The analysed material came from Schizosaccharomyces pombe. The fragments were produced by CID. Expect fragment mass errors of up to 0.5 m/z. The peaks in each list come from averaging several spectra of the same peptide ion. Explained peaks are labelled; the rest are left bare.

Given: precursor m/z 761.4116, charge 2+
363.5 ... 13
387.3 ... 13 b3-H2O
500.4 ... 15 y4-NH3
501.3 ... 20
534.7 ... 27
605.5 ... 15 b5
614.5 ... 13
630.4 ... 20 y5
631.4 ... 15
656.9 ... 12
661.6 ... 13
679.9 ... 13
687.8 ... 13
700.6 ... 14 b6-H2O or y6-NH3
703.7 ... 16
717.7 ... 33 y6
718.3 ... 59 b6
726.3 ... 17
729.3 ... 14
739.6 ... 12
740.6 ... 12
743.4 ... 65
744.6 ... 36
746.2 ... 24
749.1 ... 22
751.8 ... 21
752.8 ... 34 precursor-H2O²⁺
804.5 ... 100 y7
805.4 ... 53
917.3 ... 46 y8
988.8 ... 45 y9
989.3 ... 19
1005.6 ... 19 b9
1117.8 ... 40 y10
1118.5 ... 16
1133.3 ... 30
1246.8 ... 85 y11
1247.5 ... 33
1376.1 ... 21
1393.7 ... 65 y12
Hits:
#1 KFEEAISSLQLEK 99%
Modified residues: none
Molecular formula: C68H112N16O23
Source protein: Nucleoporin nup211 (nup211, O74424)
Residues: 692-704
Species: Schizosaccharomyces pombe
Order taken from the database: Q10-K13